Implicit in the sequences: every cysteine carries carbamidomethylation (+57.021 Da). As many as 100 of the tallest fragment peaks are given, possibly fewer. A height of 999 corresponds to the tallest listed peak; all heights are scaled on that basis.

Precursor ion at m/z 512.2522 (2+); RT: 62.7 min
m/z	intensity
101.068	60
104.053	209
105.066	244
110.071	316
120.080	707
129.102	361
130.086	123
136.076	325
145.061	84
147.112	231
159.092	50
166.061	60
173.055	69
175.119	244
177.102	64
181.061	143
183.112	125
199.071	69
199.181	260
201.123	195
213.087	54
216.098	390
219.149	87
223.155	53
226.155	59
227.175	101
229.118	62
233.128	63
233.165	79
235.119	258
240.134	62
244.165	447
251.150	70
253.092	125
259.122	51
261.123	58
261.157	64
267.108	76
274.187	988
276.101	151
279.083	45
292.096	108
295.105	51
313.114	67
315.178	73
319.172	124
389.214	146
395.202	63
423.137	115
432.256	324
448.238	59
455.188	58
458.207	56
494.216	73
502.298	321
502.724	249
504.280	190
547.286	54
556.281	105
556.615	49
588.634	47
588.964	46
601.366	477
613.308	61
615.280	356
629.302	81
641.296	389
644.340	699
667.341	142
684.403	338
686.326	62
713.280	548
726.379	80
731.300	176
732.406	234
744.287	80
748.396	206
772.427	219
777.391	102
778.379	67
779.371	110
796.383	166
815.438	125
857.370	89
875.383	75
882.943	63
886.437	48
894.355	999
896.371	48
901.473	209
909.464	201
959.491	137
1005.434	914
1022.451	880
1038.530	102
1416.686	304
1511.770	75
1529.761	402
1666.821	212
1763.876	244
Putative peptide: SGMM(ox)VIDVR (likely); alternatively SGM(ox)MVIDVR (long shot)
Positional isomers that this scan does not fully resolve.
Measured neutral mass: 1022.490 Da
Peak annotations (first sequence): y2 = 274.187, y5 = 601.366, y6-CH4SO = 684.403, y4 = 502.298, y1 = 175.119, imm(M) = 104.053, y6 = 748.396, b3 = 276.101, y3 = 389.214, b4 = 423.137, b2 = 145.061, b5-CH4SO = 458.207
Probably mixed in: SQVGDGTFPHLSQYHEKPDISGR, 5+, precursor 511.85. Ions: b2 = 216.098, y3 = 319.172, y4 = 432.256, y5 = 547.286, y6 = 644.340, y7 = 772.427, y8 = 901.473, y9 = 1038.530, y12 = 1416.686, y13 = 1529.761, y14 = 1666.821, y15 = 1763.876

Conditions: Experimental condition: organism: Cuerna striata; material: spermatostyles (pooled from several males); extract: SDS-PAGE gel slice, in-gel tryptic digest; fraction: gel slice 4. Digest: trypsin. Instrument: Orbitrap Fusion Lumos.